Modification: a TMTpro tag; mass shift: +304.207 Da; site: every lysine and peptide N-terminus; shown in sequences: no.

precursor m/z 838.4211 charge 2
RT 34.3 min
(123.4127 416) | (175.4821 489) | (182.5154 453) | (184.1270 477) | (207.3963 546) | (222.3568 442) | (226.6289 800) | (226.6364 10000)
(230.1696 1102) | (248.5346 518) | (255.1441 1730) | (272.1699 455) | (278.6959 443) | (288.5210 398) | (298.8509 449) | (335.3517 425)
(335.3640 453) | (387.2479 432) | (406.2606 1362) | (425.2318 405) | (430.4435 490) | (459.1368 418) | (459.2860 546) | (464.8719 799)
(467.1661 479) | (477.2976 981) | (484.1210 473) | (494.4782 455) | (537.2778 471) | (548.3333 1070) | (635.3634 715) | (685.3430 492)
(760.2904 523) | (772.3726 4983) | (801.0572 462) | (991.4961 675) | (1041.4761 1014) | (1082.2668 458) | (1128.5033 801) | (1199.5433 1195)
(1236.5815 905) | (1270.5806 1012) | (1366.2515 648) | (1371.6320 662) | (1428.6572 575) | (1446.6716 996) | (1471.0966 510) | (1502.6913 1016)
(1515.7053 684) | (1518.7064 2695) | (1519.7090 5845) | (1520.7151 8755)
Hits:
1. TAASGPDSMGGPAPR [99%]
PTMs: only the fixed ones; Source protein: Protein YIF1A (Yif1a, Q91XB7)
Peaks accounted for: 255.1441 is y2-NH3, 272.1699 is y2, 406.2606 is b1, 459.2860 is b2-H2O, 477.2976 is b2, 537.2778 is y6-NH3, 548.3333 is b3, 635.3634 is b4, 685.3430 is y7, 772.3726 is y8, 991.4961 is b8, 1041.4761 is y11, 1128.5033 is y12, 1199.5433 is y13, 1236.5815 is b11, 1270.5806 is y14

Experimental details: Sample species: Mus musculus. The sample: material: tibialis anterior muscle; fraction: 42. Enzyme used for proteolysis: trypsin. Mass spectrometer: Orbitrap Exploris 480. Fragmentation method: HCD.